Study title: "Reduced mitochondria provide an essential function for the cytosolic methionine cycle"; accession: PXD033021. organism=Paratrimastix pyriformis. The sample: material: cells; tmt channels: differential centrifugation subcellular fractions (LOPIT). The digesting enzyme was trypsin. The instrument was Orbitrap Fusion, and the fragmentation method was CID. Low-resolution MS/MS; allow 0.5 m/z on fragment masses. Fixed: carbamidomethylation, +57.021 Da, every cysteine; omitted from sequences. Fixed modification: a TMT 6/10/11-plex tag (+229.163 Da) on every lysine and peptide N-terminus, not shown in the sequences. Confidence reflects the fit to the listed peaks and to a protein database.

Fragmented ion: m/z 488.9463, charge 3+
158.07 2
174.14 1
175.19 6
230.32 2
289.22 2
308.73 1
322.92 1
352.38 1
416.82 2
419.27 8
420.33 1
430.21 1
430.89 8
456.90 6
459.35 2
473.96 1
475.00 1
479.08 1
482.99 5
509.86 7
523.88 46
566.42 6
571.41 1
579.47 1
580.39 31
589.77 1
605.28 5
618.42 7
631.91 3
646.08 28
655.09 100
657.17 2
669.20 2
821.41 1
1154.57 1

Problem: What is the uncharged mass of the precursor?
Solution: With 1.00728 as the proton mass, (m/z − 1.00728) × 3 = 1463.817 Da.

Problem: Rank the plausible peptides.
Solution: GKSEGEIMR
Match probability: 0.99

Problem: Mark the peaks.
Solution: [(175.19, "y1"), (419.27, "y3"), (420.33, "y3 13C"), (430.89, "b4++"), (459.35, "b5++"), (482.99, "precursor-H2O+++"), (523.88, "b6++"), (580.39, "b7++"), (605.28, "y5"), (646.08, "b8++"), (821.41, "y7")]

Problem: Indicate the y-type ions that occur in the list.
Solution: y1, y3, y5 and y7.

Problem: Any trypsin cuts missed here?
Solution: After K2; 1 in total.